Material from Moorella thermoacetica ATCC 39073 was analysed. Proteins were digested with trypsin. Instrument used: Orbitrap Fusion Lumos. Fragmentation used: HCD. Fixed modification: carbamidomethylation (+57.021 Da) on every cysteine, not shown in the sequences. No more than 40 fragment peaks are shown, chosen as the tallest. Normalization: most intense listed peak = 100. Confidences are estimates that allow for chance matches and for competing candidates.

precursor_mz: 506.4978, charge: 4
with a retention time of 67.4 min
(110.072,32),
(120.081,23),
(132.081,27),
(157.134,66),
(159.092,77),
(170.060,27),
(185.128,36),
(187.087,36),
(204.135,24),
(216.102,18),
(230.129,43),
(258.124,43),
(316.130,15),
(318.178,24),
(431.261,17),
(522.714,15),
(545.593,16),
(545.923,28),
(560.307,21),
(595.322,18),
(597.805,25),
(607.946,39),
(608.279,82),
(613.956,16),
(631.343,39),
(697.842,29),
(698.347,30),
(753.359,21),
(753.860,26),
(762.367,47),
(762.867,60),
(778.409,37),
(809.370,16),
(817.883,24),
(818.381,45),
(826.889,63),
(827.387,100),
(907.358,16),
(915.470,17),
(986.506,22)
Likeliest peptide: IAWEEAEHAAHFAELNGK 99%
Chemical formula: C91H131N25O28 | Explained intensity: 74% | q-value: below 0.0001 | Neutral mass: 2021.962 Da
Matched peaks:
827.39: y15(2+)+i
159.09: immonium W
157.13: a2
826.89: y15(2+)
762.87: y14(2+)+i
762.37: y14(2+)
818.38: y15-17(2+)
258.12: internal-AW
230.13: internal-AW-28
631.34: y6
778.41: y7
185.13: b2
110.07: immonium H
698.35: y13(2+)+i
697.84: y13(2+)
753.86: y14-17(2+)
597.81: y11(2+)
204.14: y2
817.88: y15-18(2+)
318.18: y3
120.08: immonium F
986.51: y9
753.36: y14-18(2+)
560.31: y5
915.47: y8
431.26: y4
316.13: internal-WE